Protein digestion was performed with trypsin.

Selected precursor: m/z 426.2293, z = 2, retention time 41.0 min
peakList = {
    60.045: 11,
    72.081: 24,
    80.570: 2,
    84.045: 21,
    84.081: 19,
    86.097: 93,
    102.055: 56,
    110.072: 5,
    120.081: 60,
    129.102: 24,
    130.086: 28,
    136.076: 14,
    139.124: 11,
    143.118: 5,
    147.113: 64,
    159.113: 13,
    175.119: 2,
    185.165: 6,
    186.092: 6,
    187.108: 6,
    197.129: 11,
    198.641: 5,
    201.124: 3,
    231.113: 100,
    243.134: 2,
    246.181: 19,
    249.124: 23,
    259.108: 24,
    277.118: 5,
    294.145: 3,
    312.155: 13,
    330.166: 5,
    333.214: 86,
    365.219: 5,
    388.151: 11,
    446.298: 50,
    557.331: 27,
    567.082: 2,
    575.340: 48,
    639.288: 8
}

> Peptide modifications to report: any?
No.

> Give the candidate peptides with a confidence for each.
EFEISVK
How sure: 99%

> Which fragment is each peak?
Imm-S at 60.045, Imm-V at 72.081, Imm-E-H2O at 84.045, Imm-K-NH3 at 84.081, Imm-L/I at 86.097, a1+ at 102.055, Imm-F at 120.081, y1-H2O+ at 129.102, y1-NH3+ at 130.086, y1+ at 147.113, internal SV-CO at 159.113, internal SV at 187.108, internal IS at 201.124, internal EI at 243.134, y2+ at 246.181, a2+ at 249.124, b2-H2O+ at 259.108, b2+ at 277.118, internal EIS-H2O at 312.155, internal EIS at 330.166, y3+ at 333.214, b3-H2O+ at 388.151, y4+ at 446.298, y5-H2O+ at 557.331, y5+ at 575.340

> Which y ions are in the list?
y1, y2, y3, y4 and y5.

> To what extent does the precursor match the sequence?
The m/z should be 426.2291 in theory, so the error is +0.5 ppm.

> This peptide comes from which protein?
Hemicentin-1 (A0A5K4FDL1), residues 1135 to 1141.

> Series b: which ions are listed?
b2.